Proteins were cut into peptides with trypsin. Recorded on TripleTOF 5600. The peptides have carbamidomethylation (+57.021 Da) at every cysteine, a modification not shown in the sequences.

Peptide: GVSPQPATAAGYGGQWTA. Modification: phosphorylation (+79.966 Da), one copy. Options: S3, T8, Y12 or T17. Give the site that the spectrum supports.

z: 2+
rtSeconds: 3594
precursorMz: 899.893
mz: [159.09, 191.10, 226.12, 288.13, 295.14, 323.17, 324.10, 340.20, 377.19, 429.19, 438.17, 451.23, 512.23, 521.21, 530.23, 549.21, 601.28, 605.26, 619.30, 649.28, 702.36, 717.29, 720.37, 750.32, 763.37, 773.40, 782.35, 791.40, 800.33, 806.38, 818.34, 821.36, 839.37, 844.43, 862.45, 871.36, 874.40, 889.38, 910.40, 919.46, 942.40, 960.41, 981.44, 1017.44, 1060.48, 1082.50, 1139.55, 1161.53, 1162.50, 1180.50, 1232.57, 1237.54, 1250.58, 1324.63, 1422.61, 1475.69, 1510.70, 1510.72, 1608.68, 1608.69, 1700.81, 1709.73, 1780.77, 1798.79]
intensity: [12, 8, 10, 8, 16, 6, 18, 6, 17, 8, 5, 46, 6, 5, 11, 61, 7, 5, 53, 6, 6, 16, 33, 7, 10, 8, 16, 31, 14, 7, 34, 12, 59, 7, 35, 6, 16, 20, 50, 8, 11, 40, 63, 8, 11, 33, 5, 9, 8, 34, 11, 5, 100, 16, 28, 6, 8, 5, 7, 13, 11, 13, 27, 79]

What is seen for b3 at 324.10, b5 at 549.21 and y13 at 1250.58 fits S3 and does not fit T8. Fits S3, not Y12: b5 at 549.21, y10 at 981.44 and y13 at 1250.58. Modification at S3 explains b5 at 549.21, y10 at 981.44 and y13 at 1250.58; modification at T17 does not. The site turns out to be S3: GVS(+79.97)PQPATAAGYGGQWTA.

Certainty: 99%
Peak labels: Imm-W 159.09; y2 191.10; b3-H3PO4 226.12; int WT 288.13; b4-H3PO4 323.17; b3 324.10; y3 377.19; int GGQW 429.19; b5-H3PO4 451.23; a5 521.21; b5 549.21; b7 717.29; b8-H3PO4 720.37; y7 782.35; b9-H3PO4 791.40; b8-H2O 800.33; b8 818.34; y8-H2O 821.36; y8 839.37; b10-H3PO4 862.45; b9-H2O 871.36; b9 889.38; y9 910.40; b11-H3PO4 919.46; b10-H2O 942.40; b10 960.41; y10 981.44; b11 1017.44; b13-H3PO4 1139.55; b12-H2O 1162.50; b12 1180.50; y13-H2O 1232.57; b13 1237.54; y13 1250.58; b15-H3PO4 1324.63; b15 1422.61; y15 1475.69; b16-H3PO4 1510.70; b16 1608.68; b17 1709.73; prec 1798.79